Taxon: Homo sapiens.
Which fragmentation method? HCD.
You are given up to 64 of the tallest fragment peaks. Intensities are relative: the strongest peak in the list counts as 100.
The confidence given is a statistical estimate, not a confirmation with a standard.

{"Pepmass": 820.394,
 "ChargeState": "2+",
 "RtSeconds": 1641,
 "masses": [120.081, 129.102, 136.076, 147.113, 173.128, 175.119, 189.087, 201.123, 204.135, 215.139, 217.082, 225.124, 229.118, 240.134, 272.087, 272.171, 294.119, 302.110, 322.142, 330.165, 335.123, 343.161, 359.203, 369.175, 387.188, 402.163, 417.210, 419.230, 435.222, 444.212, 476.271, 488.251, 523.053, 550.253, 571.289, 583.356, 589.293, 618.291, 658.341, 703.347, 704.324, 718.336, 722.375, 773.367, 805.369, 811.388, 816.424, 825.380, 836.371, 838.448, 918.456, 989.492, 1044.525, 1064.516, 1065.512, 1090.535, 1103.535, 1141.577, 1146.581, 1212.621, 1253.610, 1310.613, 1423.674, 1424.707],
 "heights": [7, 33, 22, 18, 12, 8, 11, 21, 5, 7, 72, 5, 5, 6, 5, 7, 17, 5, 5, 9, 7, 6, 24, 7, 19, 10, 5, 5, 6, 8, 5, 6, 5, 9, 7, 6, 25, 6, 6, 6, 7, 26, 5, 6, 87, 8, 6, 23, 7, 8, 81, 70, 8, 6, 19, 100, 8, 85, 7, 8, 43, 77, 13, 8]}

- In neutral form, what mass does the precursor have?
  1638.773 Da, which is the difference m/z − 1.00728 multiplied by 2.

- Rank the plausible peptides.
  SEIGYTALSETESPR, probability 0.99

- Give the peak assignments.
  imm(Y) 136.08
internal LS-CO 173.13
y1 175.12
a2 189.09
internal LS 201.12
b2 217.08
y2 272.17
internal GYT 322.14
b3 330.17
y3 359.20
b4-H2O 369.18
b4 387.19
internal IGYT 435.22
y4 488.25
b5 550.25
y5-H2O 571.29
y5 589.29
y11-H2O++ 618.29
y13-H2O++ 703.35
b7-H2O 704.32
y6 718.34
y7 805.37
precursor-H2O++ 811.39
y8 918.46
y9 989.49
y10 1090.54
y11 1253.61
y12 1310.61